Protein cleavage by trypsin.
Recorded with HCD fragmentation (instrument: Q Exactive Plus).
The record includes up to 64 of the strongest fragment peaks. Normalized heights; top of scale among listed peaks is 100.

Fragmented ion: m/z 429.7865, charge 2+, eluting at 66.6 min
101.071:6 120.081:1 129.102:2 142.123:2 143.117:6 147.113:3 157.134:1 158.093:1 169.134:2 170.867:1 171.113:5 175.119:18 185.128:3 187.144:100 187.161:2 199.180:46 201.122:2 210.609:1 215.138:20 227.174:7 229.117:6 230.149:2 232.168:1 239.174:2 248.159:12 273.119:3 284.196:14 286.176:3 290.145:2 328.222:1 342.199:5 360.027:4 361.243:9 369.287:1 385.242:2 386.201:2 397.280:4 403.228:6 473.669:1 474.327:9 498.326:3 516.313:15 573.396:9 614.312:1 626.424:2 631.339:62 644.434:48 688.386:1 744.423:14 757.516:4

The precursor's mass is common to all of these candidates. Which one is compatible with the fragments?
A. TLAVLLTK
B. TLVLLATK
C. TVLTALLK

A fits best.

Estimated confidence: near certain, 99%
Matched peaks: {"y1": 147.113, "y2": 248.159, "y3": 361.243, "y4": 474.327, "y5": 573.396, "y6": 644.434, "y7": 757.516, "b2": 215.138, "b3": 286.176, "b4": 385.242, "b5": 498.326, "y1-H2O": 129.102, "y2-H2O": 230.149, "y6-H2O": 626.424, "a2": 187.144, "int(AV-CO)": 143.117, "int(LA-CO)": 157.134, "int(AV)": 171.113, "int(LA)": 185.128, "int(LL-CO)": 199.180, "int(LL)": 227.174, "int(LAV)": 284.196, "int(LLT)": 328.222, "int(LAVL)": 397.280}